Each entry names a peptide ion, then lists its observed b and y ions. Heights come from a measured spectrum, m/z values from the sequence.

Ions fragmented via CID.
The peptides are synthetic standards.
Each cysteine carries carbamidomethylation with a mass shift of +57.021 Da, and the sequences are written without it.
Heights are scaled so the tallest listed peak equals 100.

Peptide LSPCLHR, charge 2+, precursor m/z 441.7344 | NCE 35
BEGIN PEAKS
1. 175.119 : 1 "y1"
2. 201.123 : 4 "b2"
3. 293.150 : 1 "y4++"
4. 298.176 : 1 "b3"
5. 312.178 : 1 "y2"
6. 341.676 : 100 "y5++"
7. 354.679 : 1 "b6++"
8. 385.192 : 6 "y6++"
9. 425.262 : 2 "y3"
10. 458.207 : 1 "b4"
11. 571.291 : 1 "b5"
12. 585.293 : 1 "y4"
13. 682.345 : 17 "y5"
14. 708.350 : 1 "b6"
15. 769.377 : 1 "y6"
END PEAKS

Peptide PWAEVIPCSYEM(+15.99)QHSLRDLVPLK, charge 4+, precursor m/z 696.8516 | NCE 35
BEGIN PEAKS
1. 260.197 : 1 "y2"
2. 284.139 : 14 "b2"
3. 285.205 : 3 "y5++"
4. 318.543 : 2 "y8+++"
5. 355.176 : 9 "b3"
6. 357.250 : 11 "y3"
7. 393.240 : 1 "y10+++"
8. 420.769 : 2 "y7++"
9. 456.318 : 3 "y4"
10. 477.311 : 2 "y8++"
11. 484.219 : 16 "b4"
12. 520.827 : 8 "y9++"
13. 527.952 : 2 "y13+++"
14. 569.402 : 11 "y5"
15. 582.307 : 7 "y14+++"
16. 583.287 : 50 "b5"
17. 589.356 : 4 "y10++"
18. 653.385 : 15 "y11++"
19. 664.661 : 13 "y16+++"
20. 684.429 : 18 "y6"
21. 700.992 : 1 "b17+++"
22. 734.706 : 14 "y18+++"
23. 739.335 : 3 "b18+++"
24. 767.729 : 7 "y19+++"
25. 791.424 : 13 "y13++"
26. 793.424 : 5 "b7"
27. 810.743 : 9 "y20+++"
28. 834.422 : 27 "y21+++"
29. 840.530 : 4 "y7"
30. 842.403 : 6 "b21+++"
31. 872.877 : 12 "b14++"
32. 872.956 : 12 "y14++"
33. 880.098 : 8 "b22+++"
34. 896.449 : 13 "y22+++"
35. 916.393 : 27 "b15++"
36. 916.472 : 27 "y15++"
37. 953.455 : 7 "b8"
38. 953.614 : 7 "y8"
39. 972.935 : 9 "b16++"
40. 996.487 : 15 "y16++"
41. 1040.487 : 1 "b9"
42. 1040.646 : 1 "y9"
43. 1045.014 : 100 "y17++"
44. 1101.556 : 3 "y18++"
45. 1151.090 : 3 "y19++"
46. 1165.041 : 1 "b19++"
47. 1177.705 : 1 "y10"
48. 1203.550 : 1 "b10"
49. 1214.575 : 1 "b20++"
50. 1215.611 : 2 "y20++"
51. 1251.130 : 1 "y21++"
52. 1305.764 : 1 "y11"
53. 1319.643 : 1 "b22++"
END PEAKS

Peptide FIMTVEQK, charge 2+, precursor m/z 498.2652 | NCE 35
BEGIN PEAKS
1. 147.113 : 1 "y1"
2. 261.160 : 29 "b2"
3. 275.171 : 2 "y2"
4. 368.189 : 2 "y6++"
5. 392.200 : 9 "b3"
6. 404.214 : 5 "y3"
7. 424.731 : 1 "y7++"
8. 493.248 : 1 "b4"
9. 503.282 : 2 "y4"
10. 592.316 : 3 "b5"
11. 604.330 : 17 "y5"
12. 721.359 : 2 "b6"
13. 735.371 : 100 "y6"
14. 848.455 : 2 "y7"
15. 849.417 : 2 "b7"
END PEAKS

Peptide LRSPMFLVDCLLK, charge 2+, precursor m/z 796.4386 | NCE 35
BEGIN PEAKS
1. 260.197 : 8 "y2"
2. 270.192 : 5 "b2"
3. 357.224 : 7 "b3"
4. 373.281 : 6 "y3"
5. 374.207 : 1 "y6++"
6. 423.239 : 5 "b7++"
7. 430.749 : 1 "y7++"
8. 454.277 : 1 "b4"
9. 472.773 : 8 "b8++"
10. 504.283 : 2 "y8++"
11. 530.286 : 5 "b9++"
12. 533.312 : 66 "y4"
13. 585.318 : 7 "b5"
14. 610.302 : 10 "b10++"
15. 618.330 : 3 "y10++"
16. 648.339 : 27 "y5"
17. 661.846 : 64 "y11++"
18. 666.844 : 10 "b11++"
19. 723.386 : 9 "b12++"
20. 732.386 : 24 "b6"
21. 747.407 : 20 "y6"
22. 845.470 : 29 "b7"
23. 860.491 : 12 "y7"
24. 944.539 : 35 "b8"
25. 1007.559 : 8 "y8"
26. 1059.566 : 100 "b9"
27. 1138.600 : 2 "y9"
28. 1219.596 : 15 "b10"
29. 1235.653 : 17 "y10"
30. 1322.685 : 15 "y11"
31. 1332.680 : 32 "b11"
32. 1445.764 : 33 "b12"
END PEAKS

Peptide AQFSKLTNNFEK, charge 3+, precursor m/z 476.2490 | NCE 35
BEGIN PEAKS
1. 147.113 : 1 "y1"
2. 200.103 : 8 "b2"
3. 212.116 : 1 "y3++"
4. 269.137 : 1 "y4++"
5. 276.155 : 1 "y2"
6. 281.653 : 1 "b5++"
7. 326.158 : 1 "y5++"
8. 338.195 : 1 "b6++"
9. 347.171 : 1 "b3"
10. 376.682 : 1 "y6++"
11. 388.719 : 1 "b7++"
12. 423.224 : 1 "y3"
13. 433.224 : 1 "y7++"
14. 434.203 : 1 "b4"
15. 497.272 : 1 "y8++"
16. 502.762 : 1 "b9++"
17. 537.267 : 1 "y4"
18. 540.788 : 7 "y9++"
19. 562.298 : 1 "b5"
20. 576.296 : 1 "b10++"
21. 614.322 : 100 "y10++"
22. 640.817 : 1 "b11++"
23. 651.310 : 1 "y5"
24. 675.382 : 1 "b6"
25. 678.351 : 1 "y11++"
26. 752.357 : 1 "y6"
27. 776.430 : 1 "b7"
28. 865.441 : 1 "y7"
29. 993.536 : 1 "y8"
30. 1004.516 : 1 "b9"
END PEAKS

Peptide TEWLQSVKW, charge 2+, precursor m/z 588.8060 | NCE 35
BEGIN PEAKS
1. 205.097 : 41 "y1"
2. 231.098 : 32 "b2"
3. 260.150 : 1 "y4++"
4. 324.179 : 1 "y5++"
5. 333.192 : 56 "y2"
6. 417.177 : 27 "b3"
7. 432.261 : 9 "y3"
8. 473.761 : 37 "y7++"
9. 486.761 : 6 "b8++"
10. 519.293 : 39 "y4"
11. 530.261 : 23 "b4"
12. 538.282 : 2 "y8++"
13. 647.351 : 35 "y5"
14. 658.320 : 20 "b5"
15. 745.352 : 8 "b6"
16. 760.435 : 36 "y6"
17. 844.420 : 75 "b7"
18. 946.515 : 100 "y7"
19. 972.515 : 54 "b8"
20. 1075.557 : 1 "y8"
END PEAKS

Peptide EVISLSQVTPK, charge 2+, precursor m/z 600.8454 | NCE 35
BEGIN PEAKS
1. 229.118 : 15 "b2"
2. 244.166 : 45 "y2"
3. 330.190 : 1 "y6++"
4. 342.202 : 12 "b3"
5. 345.213 : 92 "y3"
6. 386.732 : 2 "y7++"
7. 429.234 : 5 "b4"
8. 430.248 : 4 "y8++"
9. 444.282 : 13 "y4"
10. 486.790 : 38 "y9++"
11. 536.324 : 1 "y10++"
12. 542.318 : 10 "b5"
13. 572.340 : 21 "y5"
14. 629.350 : 4 "b6"
15. 659.372 : 100 "y6"
16. 757.409 : 4 "b7"
17. 772.456 : 25 "y7"
18. 856.477 : 37 "b8"
19. 859.488 : 67 "y8"
20. 957.525 : 31 "b9"
21. 972.572 : 35 "y9"
22. 1054.578 : 1 "b10"
23. 1071.641 : 2 "y10"
END PEAKS

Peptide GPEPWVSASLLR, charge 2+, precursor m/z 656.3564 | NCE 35
BEGIN PEAKS
1. 284.124 : 21 "b3"
2. 288.203 : 2 "y2"
3. 373.232 : 1 "y7++"
4. 381.177 : 1 "b4"
5. 401.287 : 3 "y3"
6. 466.272 : 3 "y8++"
7. 488.319 : 9 "y4"
8. 514.798 : 67 "y9++"
9. 559.356 : 11 "y5"
10. 567.256 : 6 "b5"
11. 579.319 : 4 "y10++"
12. 627.846 : 1 "y11++"
13. 646.388 : 46 "y6"
14. 666.325 : 11 "b6"
15. 745.457 : 21 "y7"
16. 753.357 : 4 "b7"
17. 824.394 : 4 "b8"
18. 911.426 : 2 "b9"
19. 931.536 : 9 "y8"
20. 1024.510 : 1 "b10"
21. 1028.589 : 100 "y9"
22. 1137.594 : 2 "b11"
23. 1157.631 : 5 "y10"
24. 1254.684 : 1 "y11"
END PEAKS

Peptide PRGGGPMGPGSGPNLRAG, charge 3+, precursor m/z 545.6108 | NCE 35
BEGIN PEAKS
1. 156.095 : 1 "b3++"
2. 213.116 : 1 "b5++"
3. 254.161 : 2 "b2"
4. 261.643 : 5 "b6++"
5. 303.178 : 7 "y3"
6. 311.183 : 2 "b3"
7. 314.182 : 13 "y6++"
8. 327.163 : 4 "b7++"
9. 342.693 : 10 "y7++"
10. 355.674 : 7 "b8++"
11. 368.204 : 1 "b4"
12. 386.209 : 5 "y8++"
13. 404.200 : 6 "b9++"
14. 416.262 : 7 "y4"
15. 425.226 : 7 "b5"
16. 432.711 : 11 "b10++"
17. 463.246 : 100 "y10++"
18. 476.227 : 28 "b11++"
19. 491.757 : 55 "y11++"
20. 504.738 : 39 "b12++"
21. 522.278 : 13 "b6"
22. 530.305 : 14 "y5"
23. 553.264 : 1 "b13++"
24. 557.277 : 2 "y12++"
25. 605.803 : 4 "y13++"
26. 610.285 : 4 "b14++"
27. 627.357 : 40 "y6"
28. 634.314 : 4 "y14++"
29. 653.319 : 32 "b7"
30. 662.825 : 3 "y15++"
31. 666.828 : 7 "b15++"
32. 684.379 : 38 "y7"
33. 691.336 : 4 "y16++"
34. 710.340 : 48 "b8"
35. 744.878 : 9 "b16++"
36. 769.386 : 4 "y17++"
37. 771.411 : 15 "y8"
38. 780.397 : 4 "b17++"
39. 807.393 : 1 "b9"
40. 828.432 : 8 "y9"
41. 864.414 : 5 "b10"
42. 925.485 : 6 "y10"
43. 951.447 : 3 "b11"
44. 982.506 : 3 "y11"
45. 1008.468 : 4 "b12"
46. 1113.547 : 1 "y12"
47. 1332.648 : 1 "b15"
END PEAKS

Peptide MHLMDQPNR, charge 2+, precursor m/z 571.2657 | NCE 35
BEGIN PEAKS
1. 175.119 : 4 "y1"
2. 257.119 : 1 "b4++"
3. 269.107 : 60 "b2"
4. 289.162 : 1 "y2"
5. 314.633 : 1 "b5++"
6. 315.154 : 1 "y5++"
7. 382.191 : 41 "b3"
8. 386.215 : 14 "y3"
9. 427.188 : 1 "b7++"
10. 437.216 : 1 "y7++"
11. 484.210 : 1 "b8++"
12. 505.745 : 39 "y8++"
13. 513.231 : 10 "b4"
14. 514.273 : 49 "y4"
15. 628.258 : 33 "b5"
16. 629.300 : 24 "y5"
17. 756.317 : 13 "b6"
18. 760.341 : 49 "y6"
19. 853.370 : 1 "b7"
20. 873.425 : 100 "y7"
21. 967.412 : 4 "b8"
22. 1010.484 : 3 "y8"
END PEAKS

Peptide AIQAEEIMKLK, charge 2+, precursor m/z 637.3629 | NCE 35
BEGIN PEAKS
1. 185.128 : 7 "b2"
2. 260.197 : 25 "y2"
3. 313.187 : 22 "b3"
4. 384.224 : 10 "b4"
5. 388.292 : 27 "y3"
6. 481.273 : 3 "y8++"
7. 513.267 : 77 "b5"
8. 519.332 : 36 "y4"
9. 545.302 : 80 "y9++"
10. 601.844 : 49 "y10++"
11. 632.416 : 5 "y5"
12. 642.309 : 4 "b6"
13. 755.393 : 22 "b7"
14. 761.459 : 46 "y6"
15. 886.434 : 18 "b8"
16. 890.502 : 46 "y7"
17. 961.539 : 100 "y8"
18. 1014.529 : 7 "b9"
19. 1089.597 : 45 "y9"
20. 1127.613 : 38 "b10"
END PEAKS

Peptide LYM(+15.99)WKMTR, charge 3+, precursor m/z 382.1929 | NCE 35
BEGIN PEAKS
1. 175.119 : 3 "y1"
2. 204.107 : 1 "y3++"
3. 268.155 : 2 "y4++"
4. 276.167 : 3 "y2"
5. 277.155 : 9 "b2"
6. 361.194 : 23 "y5++"
7. 369.686 : 8 "b5++"
8. 407.207 : 8 "y3"
9. 424.190 : 3 "b3"
10. 434.712 : 60 "y6++"
11. 435.206 : 34 "b6++"
12. 485.730 : 2 "b7++"
13. 516.244 : 100 "y7++"
14. 535.302 : 2 "y4"
15. 610.269 : 1 "b4"
16. 721.381 : 1 "y5"
17. 738.364 : 1 "b5"
18. 869.405 : 1 "b6"
END PEAKS